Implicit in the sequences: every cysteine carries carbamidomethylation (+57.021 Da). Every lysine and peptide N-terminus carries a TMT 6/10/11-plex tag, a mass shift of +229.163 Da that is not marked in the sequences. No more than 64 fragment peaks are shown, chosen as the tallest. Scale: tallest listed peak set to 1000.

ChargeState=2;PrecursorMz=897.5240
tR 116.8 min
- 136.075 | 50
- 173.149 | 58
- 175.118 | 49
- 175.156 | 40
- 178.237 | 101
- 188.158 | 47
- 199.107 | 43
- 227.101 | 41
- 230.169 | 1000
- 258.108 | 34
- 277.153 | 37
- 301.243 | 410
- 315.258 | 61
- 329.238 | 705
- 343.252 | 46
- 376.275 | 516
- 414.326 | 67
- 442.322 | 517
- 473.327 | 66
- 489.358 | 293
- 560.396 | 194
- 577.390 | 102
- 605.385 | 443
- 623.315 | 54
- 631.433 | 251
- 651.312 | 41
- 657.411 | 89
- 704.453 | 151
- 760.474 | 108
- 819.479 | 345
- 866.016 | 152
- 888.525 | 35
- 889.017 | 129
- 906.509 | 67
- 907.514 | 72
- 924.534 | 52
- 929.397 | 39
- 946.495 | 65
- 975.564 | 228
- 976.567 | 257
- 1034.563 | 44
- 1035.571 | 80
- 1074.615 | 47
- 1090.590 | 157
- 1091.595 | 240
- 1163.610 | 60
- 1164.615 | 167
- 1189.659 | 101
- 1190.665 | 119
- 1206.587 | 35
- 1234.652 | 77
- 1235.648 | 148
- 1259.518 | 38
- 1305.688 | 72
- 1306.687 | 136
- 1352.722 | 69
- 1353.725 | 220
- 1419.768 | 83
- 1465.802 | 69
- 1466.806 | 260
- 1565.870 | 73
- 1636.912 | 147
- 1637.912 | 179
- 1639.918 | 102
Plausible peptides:
1. VLYVDSQEAALK (99%)
Mods: only the fixed ones
Elemental formula: C76[13C]8H138N16[15N]2O24
Theoretical neutral mass: 1793.0340 Da
Precursor error: -0.3 ppm
Matched intensity: 68%
Backbone bonds with an ion: 11 of 11
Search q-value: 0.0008
Protein: Ketimine reductase mu-crystallin (CRYM, A0ABI7YTM2)
Observed mass: 1793.033 Da
Peptide ends: one end was not made by the enzyme
Order taken from the database: none
Ion assignments: y1 376.275, y2 489.358, y3 560.396, y4 631.433, y5 760.474, y6 888.525, y7 975.564, y8 1090.590, y9 1189.659, y10 1352.722, y11 1465.802, b1 329.238, b2 442.322, b3 605.385, b4 704.453, b5 819.479, b6 906.509, b7 1034.563, b8 1163.610, b9 1234.652, b10 1305.688, a1 301.243, a2 414.326, a3 577.390, QE internal 258.108, LY internal 277.153, Imm-Y 136.075, intact tag 230.169, b6+i 907.514, y7+i 976.567, y9+i 1190.665

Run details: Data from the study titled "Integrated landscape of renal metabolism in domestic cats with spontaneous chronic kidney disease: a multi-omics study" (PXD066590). Sampled organism(s): Felis catus. The proteins had been digested by trypsin. Acquisition instrument: Orbitrap Fusion Lumos.